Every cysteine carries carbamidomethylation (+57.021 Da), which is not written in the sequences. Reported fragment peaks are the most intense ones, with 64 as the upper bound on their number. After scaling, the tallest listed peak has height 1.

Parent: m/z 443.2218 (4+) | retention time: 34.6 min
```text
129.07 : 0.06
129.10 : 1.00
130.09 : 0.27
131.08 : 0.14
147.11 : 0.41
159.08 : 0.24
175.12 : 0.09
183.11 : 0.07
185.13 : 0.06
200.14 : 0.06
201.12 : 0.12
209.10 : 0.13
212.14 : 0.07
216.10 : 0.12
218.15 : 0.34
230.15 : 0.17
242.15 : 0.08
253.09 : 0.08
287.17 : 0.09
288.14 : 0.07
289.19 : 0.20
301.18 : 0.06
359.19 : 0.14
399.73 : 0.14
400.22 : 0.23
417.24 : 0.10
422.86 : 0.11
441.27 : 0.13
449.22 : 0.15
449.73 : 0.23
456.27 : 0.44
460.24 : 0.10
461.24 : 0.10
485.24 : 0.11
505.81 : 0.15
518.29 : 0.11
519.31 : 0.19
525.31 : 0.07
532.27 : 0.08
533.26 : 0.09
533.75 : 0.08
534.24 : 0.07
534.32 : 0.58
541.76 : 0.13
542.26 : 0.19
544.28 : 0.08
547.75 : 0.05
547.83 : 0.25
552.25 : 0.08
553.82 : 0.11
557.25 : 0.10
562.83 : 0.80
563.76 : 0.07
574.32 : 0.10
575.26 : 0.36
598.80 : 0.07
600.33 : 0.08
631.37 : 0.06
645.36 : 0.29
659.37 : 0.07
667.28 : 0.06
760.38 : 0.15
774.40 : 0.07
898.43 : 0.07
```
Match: TKETDLNAHDIDQAAK
Match confidence: 99%
PTMs: none
Chemical formula: C73H120N22O29
Error: -0.6 ppm
Explained intensity: 43%
Cleavages seen: 13 of 15
Taxon: Amycolatopsis mediterranei
Neutral mass: 1768.858 Da
Residues the ladder does not order: T1-K2, N7-A8
Assigned peaks: 129.10 [y1-H2O], 130.09 [y1-NH3], 147.11 [y1], 200.14 [y2-H2O], 201.12 [y2-NH3], 212.14 [b2-H2O], 218.15 [y2], 230.15 [b2], 288.14 [b5^2], 289.19 [y3], 359.19 [b3], 400.22 [y4-NH3], 417.24 [y4], 449.22 [y8^2], 460.24 [b4], 532.27 [y5], 541.76 [y10^2], 557.25 [b5-H2O], 575.26 [b5], 645.36 [y6], 760.38 [y7]

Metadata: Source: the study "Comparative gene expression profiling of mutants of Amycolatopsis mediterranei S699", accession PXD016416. The sample was taken from Amycolatopsis mediterranei S699. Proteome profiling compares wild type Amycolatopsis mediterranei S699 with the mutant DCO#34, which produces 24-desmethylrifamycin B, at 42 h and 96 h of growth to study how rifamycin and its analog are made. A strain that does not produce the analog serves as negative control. Recorded for this sample: material: cells. Digested with trypsin. Acquisition instrument: Q Exactive.